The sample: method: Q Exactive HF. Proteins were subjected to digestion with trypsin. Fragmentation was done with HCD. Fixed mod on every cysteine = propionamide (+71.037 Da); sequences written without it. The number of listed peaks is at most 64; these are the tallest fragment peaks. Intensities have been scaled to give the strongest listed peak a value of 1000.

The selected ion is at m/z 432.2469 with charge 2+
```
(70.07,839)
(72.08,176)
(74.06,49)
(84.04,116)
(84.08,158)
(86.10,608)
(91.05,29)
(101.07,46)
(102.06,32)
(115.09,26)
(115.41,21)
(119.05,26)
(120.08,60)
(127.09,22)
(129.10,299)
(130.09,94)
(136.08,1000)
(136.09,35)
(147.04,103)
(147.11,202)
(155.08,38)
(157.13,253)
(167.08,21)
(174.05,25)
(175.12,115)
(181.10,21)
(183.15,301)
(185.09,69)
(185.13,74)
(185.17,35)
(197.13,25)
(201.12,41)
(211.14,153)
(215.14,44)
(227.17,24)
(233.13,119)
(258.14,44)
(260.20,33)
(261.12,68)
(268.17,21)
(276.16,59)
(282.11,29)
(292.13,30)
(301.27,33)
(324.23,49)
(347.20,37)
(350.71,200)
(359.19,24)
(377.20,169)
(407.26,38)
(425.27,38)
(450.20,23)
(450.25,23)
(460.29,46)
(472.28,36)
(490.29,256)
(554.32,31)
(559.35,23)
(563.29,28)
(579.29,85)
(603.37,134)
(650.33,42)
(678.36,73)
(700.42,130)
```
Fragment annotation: 70.07 -> imm(P); 74.06 -> imm(T); 84.04 -> imm(E-H2O); 84.08 -> imm(K-NH3); 86.10 -> imm(L/I); 102.06 -> imm(E); 129.10 -> y1-H2O; 130.09 -> y1-NH3; 136.08 -> imm(Y); 147.11 -> y1; 183.15 -> int PI-CO; 197.13 -> int LT-H2O; 211.14 -> int PI; 215.14 -> int LT; 227.17 -> int IL; 233.13 -> a2; 258.14 -> y2-H2O; 261.12 -> b2; 276.16 -> y2; 324.23 -> int PIL; 350.71 -> y6++; 359.19 -> y3-H2O; 377.20 -> y3; 425.27 -> int PILT; 472.28 -> y4-H2O; 490.29 -> y4; 554.32 -> int PILTE; 603.37 -> y5; 700.42 -> y6
Suggested sequence: YPILTEK 99%
Mass error: -0.9 ppm; Backbone bonds with an ion: 6 of 6; Precursor neutral mass: 862.479 Da; Stretches of unproven order: none